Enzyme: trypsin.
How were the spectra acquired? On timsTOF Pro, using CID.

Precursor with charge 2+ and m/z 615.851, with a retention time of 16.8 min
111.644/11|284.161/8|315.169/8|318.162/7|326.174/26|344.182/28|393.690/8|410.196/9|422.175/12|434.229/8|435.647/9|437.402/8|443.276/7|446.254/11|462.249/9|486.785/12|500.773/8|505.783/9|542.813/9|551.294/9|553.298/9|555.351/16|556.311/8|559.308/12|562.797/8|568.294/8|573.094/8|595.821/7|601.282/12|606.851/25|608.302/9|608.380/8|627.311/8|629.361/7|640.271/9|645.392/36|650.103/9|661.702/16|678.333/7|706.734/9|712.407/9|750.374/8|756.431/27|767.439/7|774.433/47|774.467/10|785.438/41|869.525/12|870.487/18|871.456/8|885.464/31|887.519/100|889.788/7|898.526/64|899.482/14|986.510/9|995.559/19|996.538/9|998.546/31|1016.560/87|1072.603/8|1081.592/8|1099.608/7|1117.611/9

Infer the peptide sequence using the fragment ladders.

The precursor has m/z 615.851 and charge 2+, which gives a neutral mass of 1229.687 Da.

For the y series, read from the C-terminus and start from water plus a proton (19.018):
y(n) 645.392: +626.374 = an unread stretch
y(n) 774.433: +129.041 = E
y(n) 887.519: +113.086 = L/I
y(n) 1016.560: +129.041 = E
y(n) 1117.611: +101.051 = T
Subtracting the last y ion from MH+: 113.08 = L/I

b ions: N-terminus first, starting mass one proton (1.007):
b(n) 344.182: +343.175 = an unread stretch
b(n) 785.438: +441.256 = an unread stretch
b(n) 898.526: +113.088 = L/I
b(n) 1099.608: +201.082 = a gap, perhaps N + S
Subtracting water and the last b ion from MH+: 113.08 = L/I

b 785.438 plus y 645.392 differs from the neutral mass plus two protons by 199.13 = a gap, perhaps A + K

From these steps alone: LTELE[199.13 Da]L[201.082 Da]L. L = Leu or Ile.

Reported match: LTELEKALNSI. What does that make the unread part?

Gap 199.13 -> KA (199.132)
Gap 201.082 -> NS (201.075)
The whole peptide comes to 1229.687 Da, against 1229.687 measured.

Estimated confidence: very strong, 99%
Annotation:
  645.392 y6+
  774.433 y7+
  887.519 y8+
  1016.560 y9+
  1117.611 y10+
  559.308 y10++
  344.182 b3+
  785.438 b7+
  898.526 b8+
  1099.608 b10+
  315.169 y3-H2O+
  756.431 y7-H2O+
  870.487 y8-NH3+
  998.546 y9-H2O+
  326.174 b3-H2O+
  568.294 b5-H2O+
  767.439 b7-H2O+
  1081.592 b10-H2O+
  606.851 prec-H2O++